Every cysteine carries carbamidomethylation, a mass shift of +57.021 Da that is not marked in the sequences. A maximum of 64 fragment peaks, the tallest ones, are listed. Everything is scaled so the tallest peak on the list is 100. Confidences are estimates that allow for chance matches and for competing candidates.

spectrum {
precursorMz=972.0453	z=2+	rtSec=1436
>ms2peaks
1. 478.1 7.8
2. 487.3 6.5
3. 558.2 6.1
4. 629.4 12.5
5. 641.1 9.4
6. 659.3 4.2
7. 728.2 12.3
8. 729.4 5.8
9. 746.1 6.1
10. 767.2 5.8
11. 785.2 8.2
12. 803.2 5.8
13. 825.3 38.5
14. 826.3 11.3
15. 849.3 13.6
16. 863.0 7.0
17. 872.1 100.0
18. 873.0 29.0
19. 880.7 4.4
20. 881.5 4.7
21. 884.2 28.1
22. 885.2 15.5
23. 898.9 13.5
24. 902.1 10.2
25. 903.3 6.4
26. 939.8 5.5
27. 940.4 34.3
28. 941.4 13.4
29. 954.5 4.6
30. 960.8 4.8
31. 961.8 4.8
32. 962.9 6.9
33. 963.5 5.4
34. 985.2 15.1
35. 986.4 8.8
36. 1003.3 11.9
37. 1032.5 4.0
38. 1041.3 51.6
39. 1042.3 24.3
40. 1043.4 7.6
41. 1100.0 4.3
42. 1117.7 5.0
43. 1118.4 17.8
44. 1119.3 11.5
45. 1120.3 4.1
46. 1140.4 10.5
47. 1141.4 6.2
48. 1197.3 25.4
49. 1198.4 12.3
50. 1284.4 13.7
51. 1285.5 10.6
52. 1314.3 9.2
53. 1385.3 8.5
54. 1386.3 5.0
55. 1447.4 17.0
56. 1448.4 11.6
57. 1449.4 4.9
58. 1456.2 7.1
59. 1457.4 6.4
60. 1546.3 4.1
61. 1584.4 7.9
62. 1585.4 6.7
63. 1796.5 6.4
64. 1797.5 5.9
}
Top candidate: SIPVVYSGVTDPVAAQLVK (0.99)
Modifications: none
Formula: C89H147N21O27
Matched intensity: 77%
Cleavages seen: 12 of 18
Order not fixed by the main ion series: S1-I2, P3-V5, P12-V13, L17-K19
Peaks accounted for:
- 487.3: y4
- 558.2: y5
- 629.4: y6
- 825.3: y8
- 940.4: y9
- 1041.3: y10
- 1140.4: y11
- 1284.4: y13
- 1447.4: y14
- 872.1: y17^2
- 659.3: b6
- 746.1: b7
- 803.2: b8
- 902.1: b9
- 1003.3: b10
- 1118.4: b11
- 1314.3: b13
- 1385.3: b14
- 1584.4: b16
- 478.1: b5-H2O
- 641.1: b6-H2O
- 785.2: b8-H2O
- 884.2: b9-H2O
- 985.2: b10-H2O
- 728.2: y7 or b7-H2O
- 1197.3: b12-H2O or y12
- 962.9: precursor-H2O^2
- 826.3: y8+i
- 885.2: b9-H2O+i
- 903.3: b9+i
- 941.4: y9+i
- 986.4: b10-H2O+i
- 1042.3: y10+i
- 1119.3: b11+i
- 1141.4: y11+i
- 1285.5: y13+i
- 1386.3: b14+i
- 1448.4: y14+i
- 1585.4: b16+i

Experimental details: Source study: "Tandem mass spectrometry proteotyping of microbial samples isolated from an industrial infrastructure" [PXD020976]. The digesting enzyme was trypsin. The mass spectrometer was LTQ Orbitrap. Fragment tolerance: 0.5 m/z.